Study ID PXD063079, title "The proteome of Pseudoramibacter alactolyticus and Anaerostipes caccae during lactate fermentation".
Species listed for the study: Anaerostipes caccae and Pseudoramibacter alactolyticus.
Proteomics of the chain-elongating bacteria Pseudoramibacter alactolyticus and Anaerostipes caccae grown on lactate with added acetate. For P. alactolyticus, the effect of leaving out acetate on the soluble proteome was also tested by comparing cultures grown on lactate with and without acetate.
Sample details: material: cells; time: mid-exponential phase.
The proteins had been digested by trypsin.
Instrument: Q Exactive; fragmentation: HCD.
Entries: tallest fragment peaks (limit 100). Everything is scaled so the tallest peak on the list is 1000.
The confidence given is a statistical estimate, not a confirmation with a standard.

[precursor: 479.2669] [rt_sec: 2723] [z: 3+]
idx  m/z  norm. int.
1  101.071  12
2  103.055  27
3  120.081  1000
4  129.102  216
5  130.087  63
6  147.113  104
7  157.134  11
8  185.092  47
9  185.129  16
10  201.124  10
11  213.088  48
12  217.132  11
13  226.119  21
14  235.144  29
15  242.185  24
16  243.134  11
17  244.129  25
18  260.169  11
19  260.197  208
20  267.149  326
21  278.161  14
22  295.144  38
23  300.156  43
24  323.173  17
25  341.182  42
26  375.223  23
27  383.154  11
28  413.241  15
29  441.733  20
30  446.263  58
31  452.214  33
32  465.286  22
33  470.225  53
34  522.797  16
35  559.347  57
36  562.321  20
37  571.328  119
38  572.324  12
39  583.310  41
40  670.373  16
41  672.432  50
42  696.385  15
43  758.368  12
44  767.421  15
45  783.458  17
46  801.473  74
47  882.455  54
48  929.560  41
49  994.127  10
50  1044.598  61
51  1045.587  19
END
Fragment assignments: 147.113 = y1, 260.197 = y2, 375.223 = y3, 446.263 = y4, 559.347 = y5, 672.432 = y6, 801.473 = y7, 929.560 = y8, 465.286 = y8²⁺, 1044.598 = y9, 522.797 = y9²⁺, 571.328 = y10²⁺, 295.144 = b2, 129.102 = y1-H2O, 130.087 = y1-NH3, 242.185 = y2-H2O, 783.458 = y7-H2O, 562.321 = y10-H2O²⁺, 267.149 = a2, 157.134 = int(LA-CO), 185.092 = int(PD-CO), 185.129 = int(LA), 213.088 = int(PD), 243.134 = int(EI), 244.129 = int(DK), 300.156 = int(LAD), 341.182 = int(PDK), 413.241 = int(ILAD), 470.225 = int(PDKE), 583.310 = int(PDKEI), 120.081 = immonium F
Best hit: FFPDKEILADLK, 0.99
Modifications: none
Theoretical neutral mass: 1434.7759 Da